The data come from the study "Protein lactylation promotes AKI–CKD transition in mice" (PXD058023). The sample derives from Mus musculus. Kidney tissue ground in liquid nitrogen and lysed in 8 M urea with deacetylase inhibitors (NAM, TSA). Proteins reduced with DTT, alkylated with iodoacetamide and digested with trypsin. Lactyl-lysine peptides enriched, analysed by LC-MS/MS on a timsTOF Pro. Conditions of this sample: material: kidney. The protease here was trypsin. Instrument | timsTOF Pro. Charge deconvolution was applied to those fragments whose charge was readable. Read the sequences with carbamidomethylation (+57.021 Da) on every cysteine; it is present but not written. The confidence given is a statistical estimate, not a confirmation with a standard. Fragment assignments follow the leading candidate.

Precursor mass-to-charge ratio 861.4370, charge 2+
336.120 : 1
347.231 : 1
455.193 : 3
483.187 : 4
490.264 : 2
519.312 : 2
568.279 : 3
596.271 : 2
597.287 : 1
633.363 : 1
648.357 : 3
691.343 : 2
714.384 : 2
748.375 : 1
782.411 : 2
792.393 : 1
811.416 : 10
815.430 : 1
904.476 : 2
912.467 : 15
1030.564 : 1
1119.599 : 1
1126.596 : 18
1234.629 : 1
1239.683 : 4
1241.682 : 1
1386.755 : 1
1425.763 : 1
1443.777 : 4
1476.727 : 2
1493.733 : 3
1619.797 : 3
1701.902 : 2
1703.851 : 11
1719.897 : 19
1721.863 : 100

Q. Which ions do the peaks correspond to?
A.
347.231: y3
519.312: y5
648.357: y6
811.416: y7
912.467: y8
1126.596: y9
1239.683: y10
1386.755: y11
1443.777: y12
336.120: b3
483.187: b4
596.271: b5
1425.763: y12-H2O
792.393: b6-H2O
455.193: a4
568.279: a5
1721.863: precursor

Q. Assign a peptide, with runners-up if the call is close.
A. YDGFLK[+86.0368]TYETASLK - 90%

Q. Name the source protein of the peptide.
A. Iron-sulfur clusters transporter ABCB7, mitochondrial (Abcb7, Q61102), residues 356 to 369.

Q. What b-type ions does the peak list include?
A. b3, b4 and b5.

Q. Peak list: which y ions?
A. y3, y5, y6, y7, y8, y9, y10, y11 and y12.